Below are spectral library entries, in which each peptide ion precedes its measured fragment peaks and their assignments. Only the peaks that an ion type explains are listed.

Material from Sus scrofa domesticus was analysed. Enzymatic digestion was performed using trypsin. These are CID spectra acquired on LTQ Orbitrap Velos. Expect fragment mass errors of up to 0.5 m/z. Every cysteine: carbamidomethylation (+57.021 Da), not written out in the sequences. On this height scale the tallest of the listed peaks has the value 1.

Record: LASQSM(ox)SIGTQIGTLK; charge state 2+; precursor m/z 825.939
<pre>
"361.4","0.24" (y_3)
"418.3","0.67" (y_4)
"487.3","0.19" (b_5)
"531.3","1.00" (y_5)
"616.3","0.40" (b_6-H2O)
"634.4","0.40" (b_6)
"642.4","0.29" (y_6-NH3)
"659.5","0.31" (y_6)
"734.2","0.28" (y_14 2+)
"760.6","0.52" (y_7)
"930.6","0.55" (y_9)
"999.6","0.22" (y_10-H2O)
"1017.7","0.78" (y_10)
"1018.7","0.33" (y_10 M+1)
"1164.7","0.26" (y_11)
"1215.6","0.29" (b_12-H2O)
"1233.8","0.39" (b_12)
"1234.8","0.25" (b_12 M+1)
"1251.7","0.54" (y_12)
"1391.9","0.21" (b_14)
</pre>
Assignment confidence: 99%

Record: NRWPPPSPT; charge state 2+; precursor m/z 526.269
<pre>
"199.1","0.13" (y_2-H2O)
"217.1","0.51" (y_2)
"254.2","0.08" (b_2-NH3)
"271.2","0.16" (b_2)
"374.9","0.11" (b_6 2+)
"401.3","0.17" (y_4)
"457.4","1.00" (b_3)
"458.3","0.22" (b_3 M+1)
"469.3","0.13" (y_8 2+)
"498.3","0.65" (y_5)
"499.2","0.11" (y_5 M+1)
"554.3","0.38" (b_4)
"577.4","0.17" (y_6-H2O)
"595.3","0.96" (y_6)
"596.3","0.21" (y_6 M+1)
"781.4","0.15" (y_7)
"835.5","0.87" (b_7)
"836.6","0.09" (b_7 M+1)
</pre>
Assignment confidence: 99%

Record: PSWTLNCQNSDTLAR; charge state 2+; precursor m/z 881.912
<pre>
"353.3","0.12" (b_3-H2O)
"454.3","0.15" (b_4-H2O)
"460.3","0.26" (y_4)
"472.3","0.11" (b_4)
"557.3","0.10" (a_5 or y_5-H2O)
"567.4","0.26" (b_5-H2O)
"575.3","0.22" (y_5)
"585.3","0.10" (b_5)
"662.4","0.39" (y_6)
"682.4","0.21" (b_6-NH3)
"696.9","0.11" (y_12 2+)
"699.5","0.15" (b_6)
"776.6","0.43" (y_7)
"790.0","0.13" (y_13 2+)
"904.6","0.21" (y_8)
"905.5","0.10" (y_8 M+1)
"1047.6","0.12" (y_9-NH3)
"1064.6","0.47" (y_9)
"1161.5","0.11" (y_10-NH3)
"1162.7","0.08" (y_10-NH3 M+1)
"1178.6","1.00" (y_10)
"1179.5","0.49" (y_10 M+1)
"1291.8","0.40" (y_11)
"1292.7","0.23" (y_11 M+1)
"1375.7","0.08" (y_12-NH3)
"1392.7","0.24" (y_12)
"1393.7","0.13" (y_12 M+1)
</pre>
Assignment confidence: 99%